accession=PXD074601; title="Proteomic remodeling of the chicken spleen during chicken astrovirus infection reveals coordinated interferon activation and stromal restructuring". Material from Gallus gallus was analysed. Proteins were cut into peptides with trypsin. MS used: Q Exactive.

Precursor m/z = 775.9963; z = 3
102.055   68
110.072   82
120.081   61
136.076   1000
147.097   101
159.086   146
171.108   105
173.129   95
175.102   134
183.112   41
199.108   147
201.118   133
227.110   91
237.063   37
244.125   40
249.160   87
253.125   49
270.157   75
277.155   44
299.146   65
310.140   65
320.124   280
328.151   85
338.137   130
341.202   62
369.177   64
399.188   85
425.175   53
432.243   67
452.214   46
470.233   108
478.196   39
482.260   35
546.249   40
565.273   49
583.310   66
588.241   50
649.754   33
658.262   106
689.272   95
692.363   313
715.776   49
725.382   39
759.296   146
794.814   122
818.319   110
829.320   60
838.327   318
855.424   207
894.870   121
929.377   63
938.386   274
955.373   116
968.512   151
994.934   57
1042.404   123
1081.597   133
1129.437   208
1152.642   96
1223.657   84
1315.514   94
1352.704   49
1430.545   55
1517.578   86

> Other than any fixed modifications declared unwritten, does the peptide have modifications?
Yes: methylthio (MMTS) blocking on C19.

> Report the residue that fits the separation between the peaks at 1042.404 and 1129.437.
gap=87.033; residue=serine (S); residue mass=87.032

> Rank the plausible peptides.
1. SSYLSLSASDWSSHETYTC(+45.99)R, 99%

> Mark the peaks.
102.055 = immonium E, 110.072 = immonium H, 136.076 = immonium Y, 249.160 = int. YL-CO, 277.155 = int. YL, 310.140 = a3, 320.124 = b3-H2O, 338.137 = b3, 478.196 = y7²⁺, 649.754 = y10-NH3²⁺, 658.262 = y10²⁺, 689.272 = y5, 715.776 = y11²⁺, 759.296 = y12²⁺, 794.814 = y13²⁺, 818.319 = y6, 829.320 = y14-H2O²⁺, 838.327 = y14²⁺, 894.870 = y15²⁺, 929.377 = y16-H2O²⁺, 938.386 = y16²⁺, 955.373 = y7, 994.934 = y17²⁺, 1042.404 = y8, 1129.437 = y9, 1315.514 = y10, 1430.545 = y11, 1517.578 = y12